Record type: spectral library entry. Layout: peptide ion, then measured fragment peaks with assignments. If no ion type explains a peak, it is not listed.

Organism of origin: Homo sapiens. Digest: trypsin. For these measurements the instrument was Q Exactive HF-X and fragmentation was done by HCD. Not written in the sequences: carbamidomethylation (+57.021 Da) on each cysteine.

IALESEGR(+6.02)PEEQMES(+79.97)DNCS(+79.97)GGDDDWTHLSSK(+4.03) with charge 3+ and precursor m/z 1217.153
238.170  24 [y(2)+]
243.135  15 [LE internal]
298.213  15 [b(3)+]
325.203  65 [y(3)+]
438.287  28 [y(4)+]
575.348  40 [y(5)+]
676.392  34 [y(6)+]
862.475  100 [b(8)+]
977.509  25 [y(8)+]
1088.565  20 [b(10)+]
1092.531  23 [y(9)+]
1184.500  37 [parent-H3PO4+++]
1321.605  31 [y(12)+]
1345.692  30 [b(12)+]
1476.712  40 [b(13)+]
1605.743  33 [b(14)+]
1789.797  17 [b(16)-H3PO4+]
Confidence: highly likely

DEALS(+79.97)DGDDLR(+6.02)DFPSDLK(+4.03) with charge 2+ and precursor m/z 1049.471
217.083  4 [a(2)+]
245.078  14 [b(2)+]
264.223  27 [y(2)+]
300.120  4 [PSD internal]
316.115  15 [b(3)+]
563.336  12 [y(5)+]
694.359  9 [y(12)++]
710.407  11 [y(6)+]
786.384  4 [y(14)-H3PO4++]
842.926  8 [y(15)-H3PO4++]
868.871  4 [b(16)-H3PO4++]
878.448  14 [y(16)-H3PO4++]
900.330  4 [b(9)-H3PO4+]
942.968  10 [y(17)-H3PO4++]
1000.481  100 [parent-H3PO4++]
1100.638  12 [y(9)+]
1215.657  5 [y(10)+]
1290.554  13 [b(12)-H3PO4+]
1387.716  8 [y(12)+]
1437.634  9 [b(13)-H3PO4+]
1571.766  5 [y(14)-H3PO4+]
1621.715  5 [b(15)-H3PO4+]
1736.741  24 [b(16)-H3PO4+]
Confidence: almost certain